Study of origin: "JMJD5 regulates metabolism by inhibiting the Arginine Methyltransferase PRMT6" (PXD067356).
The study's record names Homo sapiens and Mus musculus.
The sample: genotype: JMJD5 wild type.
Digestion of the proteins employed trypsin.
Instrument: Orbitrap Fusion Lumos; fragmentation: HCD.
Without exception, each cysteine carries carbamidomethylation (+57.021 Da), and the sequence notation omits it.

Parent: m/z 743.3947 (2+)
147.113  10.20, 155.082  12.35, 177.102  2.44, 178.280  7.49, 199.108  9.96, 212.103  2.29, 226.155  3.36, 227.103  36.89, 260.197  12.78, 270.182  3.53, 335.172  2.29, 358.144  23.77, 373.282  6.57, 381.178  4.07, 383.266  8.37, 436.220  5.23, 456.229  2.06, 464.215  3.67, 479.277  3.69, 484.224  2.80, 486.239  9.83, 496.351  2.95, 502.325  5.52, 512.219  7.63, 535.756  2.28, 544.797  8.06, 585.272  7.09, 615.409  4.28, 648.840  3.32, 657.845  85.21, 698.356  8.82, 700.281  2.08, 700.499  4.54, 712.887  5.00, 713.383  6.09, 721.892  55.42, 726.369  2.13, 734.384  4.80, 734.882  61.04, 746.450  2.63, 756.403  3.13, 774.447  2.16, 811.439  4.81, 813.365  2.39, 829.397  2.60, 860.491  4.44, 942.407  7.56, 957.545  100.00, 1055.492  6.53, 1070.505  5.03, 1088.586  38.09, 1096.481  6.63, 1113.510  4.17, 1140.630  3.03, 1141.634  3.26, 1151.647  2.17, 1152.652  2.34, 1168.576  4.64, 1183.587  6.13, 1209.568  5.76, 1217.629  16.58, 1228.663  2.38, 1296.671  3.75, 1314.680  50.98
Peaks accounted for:
mz,ion
147.113,y1
260.197,y2
373.282,y3
502.325,y4
615.409,y5
746.450,y6
860.491,y7
957.545,y8
479.277,y8 2+
1088.586,y9
544.797,y9 2+
1217.629,y10
1314.680,y11
657.845,y11 2+
1113.510,b9
1296.671,y11-H2O
648.840,y11-H2O 2+
381.178,b3-NH3
512.219,b4-NH3
484.224,b8-NH3 2+
1096.481,b9-NH3
1209.568,b10-NH3
734.384,precursor-H2O 2+
734.882,precursor-NH3 2+
199.108,internal-PE-CO
212.103,internal-PN
227.103,internal-PE
358.144,internal-PEM
456.229,internal-PNML
585.272,internal-PNMLE
698.356,internal-PNMLEI
700.281,internal-PEMPNM
Candidates:
1) [Carbamyl]-KPEMPNMLEILK 90%
Modifications: carbamylation on the N-terminus | Formula: C65H112N16O19S2 | Calculated mass: 1484.7731 Da | Mass error: +1.2 ppm | Bonds covered: 11 of 11 | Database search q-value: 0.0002 | Taxon: Homo sapiens